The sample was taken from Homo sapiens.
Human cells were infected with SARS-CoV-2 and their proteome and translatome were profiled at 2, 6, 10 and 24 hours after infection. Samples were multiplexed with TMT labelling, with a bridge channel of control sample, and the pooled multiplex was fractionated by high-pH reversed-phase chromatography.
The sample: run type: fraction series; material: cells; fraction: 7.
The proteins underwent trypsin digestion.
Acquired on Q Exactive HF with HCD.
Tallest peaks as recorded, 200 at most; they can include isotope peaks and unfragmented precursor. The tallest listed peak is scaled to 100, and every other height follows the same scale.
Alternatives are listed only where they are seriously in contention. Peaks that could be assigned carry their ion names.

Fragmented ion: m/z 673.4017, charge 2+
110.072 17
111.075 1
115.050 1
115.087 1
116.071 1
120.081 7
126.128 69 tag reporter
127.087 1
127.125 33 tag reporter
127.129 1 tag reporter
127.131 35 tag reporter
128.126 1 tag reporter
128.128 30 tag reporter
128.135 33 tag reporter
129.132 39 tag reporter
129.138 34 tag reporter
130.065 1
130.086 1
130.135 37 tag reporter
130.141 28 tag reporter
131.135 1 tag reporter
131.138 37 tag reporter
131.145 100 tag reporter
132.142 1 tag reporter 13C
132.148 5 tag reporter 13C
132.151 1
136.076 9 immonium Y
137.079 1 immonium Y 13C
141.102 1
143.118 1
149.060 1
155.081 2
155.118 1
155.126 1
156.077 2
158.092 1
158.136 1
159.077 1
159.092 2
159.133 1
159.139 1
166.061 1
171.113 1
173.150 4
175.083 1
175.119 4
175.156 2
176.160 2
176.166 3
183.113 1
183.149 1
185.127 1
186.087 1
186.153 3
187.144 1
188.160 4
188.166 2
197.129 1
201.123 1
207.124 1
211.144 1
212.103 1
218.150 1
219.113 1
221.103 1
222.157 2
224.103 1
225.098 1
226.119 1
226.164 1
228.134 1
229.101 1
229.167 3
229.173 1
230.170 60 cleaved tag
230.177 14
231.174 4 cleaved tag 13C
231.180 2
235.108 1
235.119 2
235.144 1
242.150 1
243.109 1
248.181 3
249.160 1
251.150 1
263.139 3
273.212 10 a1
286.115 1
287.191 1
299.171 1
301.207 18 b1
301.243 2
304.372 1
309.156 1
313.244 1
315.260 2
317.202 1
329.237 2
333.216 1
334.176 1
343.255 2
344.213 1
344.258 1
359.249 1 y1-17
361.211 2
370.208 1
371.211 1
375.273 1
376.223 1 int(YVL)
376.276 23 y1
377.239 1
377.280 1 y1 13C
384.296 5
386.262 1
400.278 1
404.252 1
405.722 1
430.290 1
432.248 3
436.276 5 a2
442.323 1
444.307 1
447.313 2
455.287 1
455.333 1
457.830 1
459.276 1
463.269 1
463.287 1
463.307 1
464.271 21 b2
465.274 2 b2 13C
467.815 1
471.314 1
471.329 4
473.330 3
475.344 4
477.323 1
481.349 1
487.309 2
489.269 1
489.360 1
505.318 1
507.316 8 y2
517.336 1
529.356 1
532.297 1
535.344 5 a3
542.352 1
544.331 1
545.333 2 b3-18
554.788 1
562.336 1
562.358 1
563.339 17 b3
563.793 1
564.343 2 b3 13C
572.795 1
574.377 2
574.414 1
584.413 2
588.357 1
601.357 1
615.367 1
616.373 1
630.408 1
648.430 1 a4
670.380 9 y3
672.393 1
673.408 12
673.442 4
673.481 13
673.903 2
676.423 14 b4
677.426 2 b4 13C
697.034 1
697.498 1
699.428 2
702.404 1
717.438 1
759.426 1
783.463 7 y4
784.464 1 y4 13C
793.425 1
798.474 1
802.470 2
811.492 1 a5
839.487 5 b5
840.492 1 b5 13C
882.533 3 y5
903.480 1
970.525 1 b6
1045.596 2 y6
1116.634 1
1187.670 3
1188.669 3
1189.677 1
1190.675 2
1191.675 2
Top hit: (tmt)-AYVLYMK(tmt) 99%
PTMs: a TMT 6/10/11-plex tag on the N-terminus and a TMT 6/10/11-plex tag on K7
Molecular formula: C59[13C]8H106N10[15N]2O14S
Calculated monoisotopic mass: 1344.7881 Da
Mass error: +0.5 ppm
Species: Homo sapiens
Observed mass: 1344.789 Da